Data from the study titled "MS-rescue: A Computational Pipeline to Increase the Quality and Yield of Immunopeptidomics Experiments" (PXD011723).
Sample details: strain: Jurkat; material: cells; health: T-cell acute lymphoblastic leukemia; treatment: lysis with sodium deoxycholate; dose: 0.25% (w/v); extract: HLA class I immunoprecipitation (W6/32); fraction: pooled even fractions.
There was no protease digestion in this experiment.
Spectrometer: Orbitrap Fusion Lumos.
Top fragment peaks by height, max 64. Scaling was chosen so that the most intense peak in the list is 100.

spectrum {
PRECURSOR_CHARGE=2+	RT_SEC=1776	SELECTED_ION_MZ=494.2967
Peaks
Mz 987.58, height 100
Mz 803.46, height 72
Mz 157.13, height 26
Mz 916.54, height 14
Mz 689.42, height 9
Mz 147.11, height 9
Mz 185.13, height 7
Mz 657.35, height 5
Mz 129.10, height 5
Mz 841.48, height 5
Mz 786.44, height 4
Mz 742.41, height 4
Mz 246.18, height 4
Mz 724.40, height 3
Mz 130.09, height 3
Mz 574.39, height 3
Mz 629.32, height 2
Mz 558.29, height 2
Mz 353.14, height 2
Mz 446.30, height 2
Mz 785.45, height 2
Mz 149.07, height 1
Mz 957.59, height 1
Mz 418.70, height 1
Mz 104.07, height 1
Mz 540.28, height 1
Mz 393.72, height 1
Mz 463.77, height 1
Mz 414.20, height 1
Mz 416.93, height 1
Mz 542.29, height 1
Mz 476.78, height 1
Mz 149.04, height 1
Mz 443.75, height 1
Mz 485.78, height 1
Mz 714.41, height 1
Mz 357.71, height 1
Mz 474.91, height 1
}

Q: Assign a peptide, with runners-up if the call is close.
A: AINDKSIVK
Reliability: high

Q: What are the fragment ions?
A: y1-H2O at 129.10; y1-NH3 at 130.09; y1 at 147.11; a2 at 157.13; b2 at 185.13; y2 at 246.18; y7-NH3++ at 393.72; b4 at 414.20; y4 at 446.30; prec-NH3++ at 485.78; b5 at 542.29; y5 at 574.39; b6 at 629.32; y6 at 689.42; a7 at 714.41; b7-H2O at 724.40; b7 at 742.41; y7-H2O at 785.45; y7-NH3 at 786.44; y7 at 803.46; b8 at 841.48; y8 at 916.54; prec at 987.58

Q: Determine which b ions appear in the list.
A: b2, b4, b5, b6, b7 and b8.

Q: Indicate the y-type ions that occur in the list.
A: y1, y2, y4, y5, y6, y7 and y8.

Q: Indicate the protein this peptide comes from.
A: HAUS augmin-like complex subunit 8 (HAUS8, Q9BT25), residues 106 to 114.

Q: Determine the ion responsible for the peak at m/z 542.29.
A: For m/z 542.29, the assignment is b5: the first 5 residues (AINDK), charge 1+.